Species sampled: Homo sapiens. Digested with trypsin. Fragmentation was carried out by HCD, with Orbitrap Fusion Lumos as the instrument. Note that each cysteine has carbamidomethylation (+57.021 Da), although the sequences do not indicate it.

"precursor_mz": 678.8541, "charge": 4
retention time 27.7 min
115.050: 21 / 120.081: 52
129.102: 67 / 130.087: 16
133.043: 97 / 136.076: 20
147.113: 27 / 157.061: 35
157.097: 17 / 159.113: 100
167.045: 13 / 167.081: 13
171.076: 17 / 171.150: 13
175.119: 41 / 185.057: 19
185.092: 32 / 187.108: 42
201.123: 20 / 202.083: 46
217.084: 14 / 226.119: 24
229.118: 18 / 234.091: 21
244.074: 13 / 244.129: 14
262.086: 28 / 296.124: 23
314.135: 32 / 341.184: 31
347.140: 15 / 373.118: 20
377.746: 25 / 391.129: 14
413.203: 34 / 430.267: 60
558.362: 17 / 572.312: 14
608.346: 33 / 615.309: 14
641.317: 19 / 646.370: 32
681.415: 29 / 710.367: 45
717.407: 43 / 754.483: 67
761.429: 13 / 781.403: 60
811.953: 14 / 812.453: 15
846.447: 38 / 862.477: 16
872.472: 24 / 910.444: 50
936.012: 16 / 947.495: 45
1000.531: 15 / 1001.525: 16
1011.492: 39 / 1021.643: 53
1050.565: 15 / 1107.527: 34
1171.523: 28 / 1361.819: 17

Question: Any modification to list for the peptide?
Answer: No, there is none to report.

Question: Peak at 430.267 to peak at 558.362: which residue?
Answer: The spacing comes out at 128.095. That corresponds to lysine (K), residue mass 128.095.

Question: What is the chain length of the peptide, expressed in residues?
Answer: It contains 25 residues.

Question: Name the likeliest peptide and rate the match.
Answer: SNPSEVVEFTTCPDKPGIPVKPSVK [99%]

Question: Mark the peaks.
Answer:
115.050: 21 ? / 120.081: 52 imm. F
129.102: 67 y1-H2O / 130.087: 16 y1-NH3
133.043: 97 imm. C(cam) / 136.076: 20 ?
147.113: 27 y1 / 157.061: 35 ?
157.097: 17 ? / 159.113: 100 ?
167.045: 13 ? / 167.081: 13 ?
171.076: 17 ? / 171.150: 13 ?
175.119: 41 ? / 185.057: 19 b2-NH3
185.092: 32 ? / 187.108: 42 ?
201.123: 20 ? / 202.083: 46 b2
217.084: 14 ? / 226.119: 24 ?
229.118: 18 ? / 234.091: 21 ?
244.074: 13 ? / 244.129: 14 ?
262.086: 28 ? / 296.124: 23 int PSE-H2O
314.135: 32 int PSE / 341.184: 31 int PDK
347.140: 15 ? / 373.118: 20 int CPD
377.746: 25 y7++ / 391.129: 14 ?
413.203: 34 int PSEV / 430.267: 60 y4
558.362: 17 y5 / 572.312: 14 ?
608.346: 33 int PDKPGI / 615.309: 14 ?
641.317: 19 int PSEVVE / 646.370: 32 ?
681.415: 29 y13++ / 710.367: 45 ?
717.407: 43 ? / 754.483: 67 y7
761.429: 13 y14++ / 781.403: 60 ?
811.953: 14 y15++ / 812.453: 15 y15++ M+1
846.447: 38 ? / 862.477: 16 y16++
872.472: 24 ? / 910.444: 50 ?
936.012: 16 y17++ / 947.495: 45 ?
1000.531: 15 y18++ / 1001.525: 16 ?
1011.492: 39 ? / 1021.643: 53 y10
1050.565: 15 ? / 1107.527: 34 ?
1171.523: 28 ? / 1361.819: 17 y13

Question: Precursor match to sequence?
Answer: Theory gives m/z 678.8533; the error is then +1.2 ppm.

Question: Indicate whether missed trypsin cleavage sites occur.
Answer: Count: 0.